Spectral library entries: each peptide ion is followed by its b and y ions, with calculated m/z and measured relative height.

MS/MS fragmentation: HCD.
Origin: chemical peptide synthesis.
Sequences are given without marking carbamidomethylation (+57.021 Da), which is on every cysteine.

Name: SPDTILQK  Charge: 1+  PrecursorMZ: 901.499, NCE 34
mz=147.113 y=80 annotation=y1;
mz=185.092 y=70 annotation=b2;
mz=275.171 y=250 annotation=y2;
mz=300.119 y=210 annotation=b3;
mz=388.255 y=690 annotation=y3;
mz=401.167 y=1000 annotation=b4;
mz=501.340 y=180 annotation=y4;
mz=514.251 y=680 annotation=b5;
mz=602.387 y=250 annotation=y5;
mz=627.335 y=380 annotation=b6;
mz=717.414 y=80 annotation=y6;
mz=755.393 y=120 annotation=b7;
mz=814.467 y=80 annotation=y7

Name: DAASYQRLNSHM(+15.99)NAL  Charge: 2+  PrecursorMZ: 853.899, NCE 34
mz=132.102 y=30 annotation=y1;
mz=187.071 y=960 annotation=b2;
mz=203.139 y=90 annotation=y2;
mz=258.108 y=520 annotation=b3;
mz=317.182 y=60 annotation=y3;
mz=345.140 y=280 annotation=b4;
mz=464.217 y=120 annotation=y4;
mz=508.204 y=30 annotation=b5;
mz=510.249 y=30 annotation=b9++;
mz=553.765 y=60 annotation=b10++;
mz=600.301 y=80 annotation=y10++;
mz=601.276 y=140 annotation=y5;
mz=622.294 y=1000 annotation=b11++;
mz=636.262 y=30 annotation=b6;
mz=681.833 y=60 annotation=y11++;
mz=688.308 y=80 annotation=y6;
mz=695.812 y=670 annotation=b12++;
mz=725.349 y=70 annotation=y12++;
mz=752.833 y=800 annotation=b13++;
mz=760.867 y=40 annotation=y13++;
mz=788.352 y=420 annotation=b14++;
mz=792.363 y=430 annotation=b7;
mz=796.386 y=70 annotation=y14++;
mz=802.351 y=40 annotation=y7;
mz=905.448 y=230 annotation=b8;
mz=915.435 y=40 annotation=y8;
mz=1019.490 y=710 annotation=b9;
mz=1071.536 y=40 annotation=y9;
mz=1106.522 y=850 annotation=b10;
mz=1199.595 y=90 annotation=y10;
mz=1243.581 y=660 annotation=b11;
mz=1362.658 y=60 annotation=y11;
mz=1449.690 y=60 annotation=y12

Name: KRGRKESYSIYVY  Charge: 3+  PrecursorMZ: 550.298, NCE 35
mz=182.081 y=440 annotation=y1;
mz=281.150 y=110 annotation=y2;
mz=378.235 y=20 annotation=b6++;
mz=503.283 y=10 annotation=b8++;
mz=546.799 y=120 annotation=b9++;
mz=603.341 y=510 annotation=b10++;
mz=684.873 y=1000 annotation=b11++;
mz=734.407 y=210 annotation=b12++

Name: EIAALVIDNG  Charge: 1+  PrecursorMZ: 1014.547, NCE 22
mz=314.171 y=30 annotation=b3;
mz=385.208 y=120 annotation=b4;
mz=418.193 y=20 annotation=y4;
mz=498.292 y=390 annotation=b5;
mz=517.262 y=140 annotation=y5;
mz=597.361 y=1000 annotation=b6;
mz=630.346 y=100 annotation=y6;
mz=701.383 y=60 annotation=y7;
mz=710.445 y=400 annotation=b7;
mz=772.420 y=70 annotation=y8;
mz=825.472 y=160 annotation=b8;
mz=939.515 y=160 annotation=b9

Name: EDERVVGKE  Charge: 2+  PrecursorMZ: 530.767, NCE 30
mz=148.060 y=590 annotation=y1;
mz=276.155 y=230 annotation=y2;
mz=333.177 y=580 annotation=y3;
mz=408.732 y=980 annotation=y7++;
mz=457.241 y=400 annotation=b8++;
mz=466.246 y=650 annotation=y8++;
mz=629.289 y=280 annotation=b5;
mz=728.357 y=1000 annotation=b6;
mz=785.379 y=730 annotation=b7;
mz=913.474 y=370 annotation=b8

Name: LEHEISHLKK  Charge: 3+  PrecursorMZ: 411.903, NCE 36
mz=147.113 y=1000 annotation=y1;
mz=243.134 y=260 annotation=b2;
mz=263.179 y=156 annotation=y4++;
mz=275.208 y=935 annotation=y2;
mz=306.695 y=52 annotation=y5++;
mz=363.237 y=39 annotation=y6++;
mz=380.193 y=896 annotation=b3;
mz=388.292 y=545 annotation=y3;
mz=427.758 y=39 annotation=y7++;
mz=496.288 y=403 annotation=y8++;
mz=509.235 y=455 annotation=b4;
mz=525.351 y=234 annotation=y4;
mz=612.383 y=428 annotation=y5;
mz=622.320 y=130 annotation=b5;
mz=709.352 y=91 annotation=b6;
mz=725.467 y=338 annotation=y6;
mz=846.410 y=52 annotation=b7;
mz=854.509 y=468 annotation=y7

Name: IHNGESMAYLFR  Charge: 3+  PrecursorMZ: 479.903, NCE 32
mz=175.119 y=180 annotation=y1;
mz=218.139 y=20 annotation=y3++;
mz=251.150 y=220 annotation=b2;
mz=299.671 y=60 annotation=y4++;
mz=319.648 y=30 annotation=b6++;
mz=322.187 y=400 annotation=y2;
mz=365.193 y=80 annotation=b3;
mz=422.215 y=40 annotation=b4;
mz=435.271 y=630 annotation=y3;
mz=551.257 y=140 annotation=b5;
mz=598.335 y=1000 annotation=y4;
mz=638.289 y=330 annotation=b6;
mz=669.372 y=880 annotation=y5;
mz=769.330 y=160 annotation=b7;
mz=800.412 y=60 annotation=y6;
mz=840.367 y=160 annotation=b8;
mz=887.444 y=30 annotation=y7;
mz=1003.430 y=30 annotation=b9

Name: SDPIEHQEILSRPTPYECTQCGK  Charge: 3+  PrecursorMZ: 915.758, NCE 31
mz=147.113 y=235 annotation=y1;
mz=203.066 y=235 annotation=b2;
mz=204.134 y=529 annotation=y2;
mz=300.119 y=647 annotation=b3;
mz=364.165 y=1000 annotation=y3;
mz=413.203 y=353 annotation=b4;
mz=542.246 y=353 annotation=b5;
mz=571.734 y=294 annotation=y9++;
mz=679.305 y=294 annotation=b6;
mz=753.302 y=235 annotation=y6;
mz=792.351 y=294 annotation=y13++;
mz=905.435 y=353 annotation=y15++;
mz=932.465 y=235 annotation=b16++;
mz=936.406 y=235 annotation=b8;
mz=969.956 y=529 annotation=y16++;
mz=1033.985 y=824 annotation=y17++;
mz=1142.460 y=412 annotation=y9;
mz=1167.036 y=647 annotation=y19++;
mz=1272.104 y=412 annotation=y21++;
mz=1340.561 y=235 annotation=y11

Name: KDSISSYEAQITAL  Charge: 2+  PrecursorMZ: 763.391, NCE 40
mz=132.102 y=555 annotation=y1;
mz=203.139 y=741 annotation=y2;
mz=244.129 y=531 annotation=b2;
mz=304.187 y=136 annotation=y3;
mz=331.161 y=234 annotation=b3;
mz=444.245 y=259 annotation=b4;
mz=455.711 y=173 annotation=b8++;
mz=491.230 y=86 annotation=b9++;
mz=531.277 y=185 annotation=b5;
mz=618.309 y=333 annotation=b6;
mz=662.325 y=37 annotation=b12++;
mz=781.373 y=580 annotation=b7;
mz=910.415 y=1000 annotation=b8;
mz=981.452 y=457 annotation=b9;
mz=1109.511 y=555 annotation=b10

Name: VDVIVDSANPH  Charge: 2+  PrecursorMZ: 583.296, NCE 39
mz=156.077 y=420 annotation=y1;
mz=215.103 y=590 annotation=b2;
mz=253.130 y=1000 annotation=y2;
mz=314.171 y=440 annotation=b3;
mz=367.172 y=60 annotation=y3;
mz=427.255 y=40 annotation=b4;
mz=438.210 y=30 annotation=y4;
mz=525.242 y=100 annotation=y5;
mz=640.269 y=110 annotation=y6;
mz=739.337 y=120 annotation=y7;
mz=852.421 y=40 annotation=y8

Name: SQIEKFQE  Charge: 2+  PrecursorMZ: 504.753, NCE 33
mz=148.060 y=130 annotation=y1;
mz=216.098 y=1000 annotation=b2;
mz=329.182 y=80 annotation=b3;
mz=423.187 y=120 annotation=y3;
mz=458.225 y=40 annotation=b4;
mz=551.282 y=300 annotation=y4;
mz=680.325 y=340 annotation=y5;
mz=733.388 y=50 annotation=b6;
mz=793.409 y=420 annotation=y6

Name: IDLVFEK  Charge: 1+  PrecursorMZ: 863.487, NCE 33
mz=147.113 y=200 annotation=y1;
mz=229.118 y=280 annotation=b2;
mz=276.155 y=200 annotation=y2;
mz=342.202 y=1000 annotation=b3;
mz=423.224 y=960 annotation=y3;
mz=441.271 y=260 annotation=b4;
mz=522.292 y=250 annotation=y4;
mz=588.339 y=50 annotation=b5;
mz=635.376 y=310 annotation=y5;
mz=717.382 y=30 annotation=b6;
mz=750.403 y=60 annotation=y6

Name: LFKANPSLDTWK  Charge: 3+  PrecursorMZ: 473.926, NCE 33
mz=147.113 y=310 annotation=y1;
mz=261.160 y=150 annotation=b2;
mz=287.671 y=20 annotation=b5++;
mz=331.679 y=10 annotation=y5++;
mz=333.192 y=490 annotation=y2;
mz=336.197 y=100 annotation=b6++;
mz=379.713 y=40 annotation=b7++;
mz=389.255 y=50 annotation=b3;
mz=423.721 y=360 annotation=y7++;
mz=434.240 y=620 annotation=y3;
mz=460.292 y=200 annotation=b4;
mz=549.267 y=820 annotation=y4;
mz=574.335 y=670 annotation=b5;
mz=580.309 y=340 annotation=y10++;
mz=653.843 y=320 annotation=y11++;
mz=662.351 y=1000 annotation=y5;
mz=749.383 y=570 annotation=y6;
mz=758.420 y=100 annotation=b7;
mz=846.436 y=680 annotation=y7;
mz=960.479 y=170 annotation=y8;
mz=1031.516 y=390 annotation=y9